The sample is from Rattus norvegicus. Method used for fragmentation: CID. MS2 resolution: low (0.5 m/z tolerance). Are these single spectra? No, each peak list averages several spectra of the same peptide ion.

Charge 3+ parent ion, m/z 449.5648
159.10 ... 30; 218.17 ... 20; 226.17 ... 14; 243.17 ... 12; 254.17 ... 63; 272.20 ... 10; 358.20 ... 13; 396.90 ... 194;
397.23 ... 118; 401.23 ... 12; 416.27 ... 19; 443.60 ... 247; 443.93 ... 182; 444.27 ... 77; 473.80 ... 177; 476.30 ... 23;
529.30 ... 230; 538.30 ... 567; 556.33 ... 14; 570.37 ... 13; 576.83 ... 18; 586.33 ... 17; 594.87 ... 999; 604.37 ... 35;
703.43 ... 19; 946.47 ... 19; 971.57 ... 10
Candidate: GTIEDKVQEEAK, probability 0.99
Mods: none | Theoretical neutral mass: 1345.6725 Da | Matched intensity: 84% | Bond coverage: 7 of 11 | From protein: Cytochrome P450 2C13, male-specific (Cyp2c13, P20814) | Order taken from the database: G1-T2, D5-K6, A11-K12
Peaks accounted for: 218.17 -> y2 +AK | 476.30 -> y4 +EE | 604.37 -> y5 +Q | 703.43 -> y6 +V | 946.47 -> y8 +DK | 473.80 -> y8²⁺ | 538.30 -> y9²⁺ +E | 594.87 -> y10²⁺ +I | 396.90 -> y10³⁺ | 159.10 -> b2 +GT | 272.20 -> b3 +I | 401.23 -> b4 +E | 529.30 -> y9-H2O²⁺ | 254.17 -> b3-H2O | 443.60 -> precursor-H2O³⁺